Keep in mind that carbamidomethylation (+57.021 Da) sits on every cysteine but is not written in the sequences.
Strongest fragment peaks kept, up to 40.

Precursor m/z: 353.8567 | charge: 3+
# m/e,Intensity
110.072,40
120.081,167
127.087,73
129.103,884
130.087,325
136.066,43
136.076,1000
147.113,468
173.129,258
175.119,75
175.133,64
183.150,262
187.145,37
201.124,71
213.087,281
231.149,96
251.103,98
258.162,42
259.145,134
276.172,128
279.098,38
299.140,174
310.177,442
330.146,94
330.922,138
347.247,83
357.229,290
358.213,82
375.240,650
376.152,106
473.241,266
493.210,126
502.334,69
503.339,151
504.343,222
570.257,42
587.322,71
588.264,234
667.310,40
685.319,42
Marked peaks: y1 (147.113) | y2 (310.177) | y3 (473.241) | y4 (588.264) | y5 (685.319) | b2 (276.172) | b3 (375.240) | b5 (587.322) | y1-H2O (129.103) | y1-NH3 (130.087) | y4-H2O (570.257) | y5-H2O (667.310) | b2-H2O (258.162) | b2-NH3 (259.145) | b3-H2O (357.229) | b3-NH3 (358.213) | a3 (347.247) | int. PD (213.087) | int. DY-CO (251.103) | int. DY (279.098) | int. PDY (376.152) | imm. F (120.081) | imm. Y (136.076)
Proposed peptide: KFVPDYYK
How sure: 0.99
Runners-up: none found
Modifications: none; Monoisotopic mass: 1058.5437 Da; Precursor error: +4.3 ppm; Matched intensity: 75%; Bonds covered: 6 of 7

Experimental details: Source organism: Homo sapiens. Sample details: strain: HEK293T; material: cells; method: Q Exactive, data-dependent MS/MS. Digestion enzyme: trypsin. Fragmented using HCD.